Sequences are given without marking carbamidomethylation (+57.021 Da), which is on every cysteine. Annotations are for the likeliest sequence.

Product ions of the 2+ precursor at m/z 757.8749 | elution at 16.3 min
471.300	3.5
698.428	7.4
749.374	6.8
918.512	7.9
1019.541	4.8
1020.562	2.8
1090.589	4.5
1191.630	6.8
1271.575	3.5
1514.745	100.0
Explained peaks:
y4	471.300
y6 +NL	698.428
y8 +GY	918.512
y9 +T	1019.541
y10 +A	1090.589
y11 +T	1191.630
b11	1271.575
Peptide matches:
- CYTATGYNLARPK, 99%
Molecular formula: C66H103N19O20S
Calculated monoisotopic mass: 1513.7347 Da
Error: +0.3 ppm
Intensity explained: 26%
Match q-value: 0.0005
From protein: Elicitin (P43SY_010850, A0AAD5Q2V7)
Position in protein: 42-54
Stretches of unproven order: C1-Y2, G6-Y7, N8-L9, A10-R11, P12-K13

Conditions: Organism(s): Pythium sp. PV So7. Cell-free culture filtrate from Sabouraud dextrose broth cultures (7 days), concentrated, separated by SDS-PAGE, gel lanes cut and in-gel trypsin digested; nano-LC C18 (45 min gradient), micrOTOF-Q II data-dependent MS/MS; Mascot search against the Pi-S genome. Sample details: strain: Pi-S; material: cell-free culture filtrate; medium: Sabouraud dextrose broth; time: 7 days; treatment: 37 °C (body temperature). Proteins were proteolysed with trypsin. These spectra were measured on Bruker Daltonics micrOTOF series.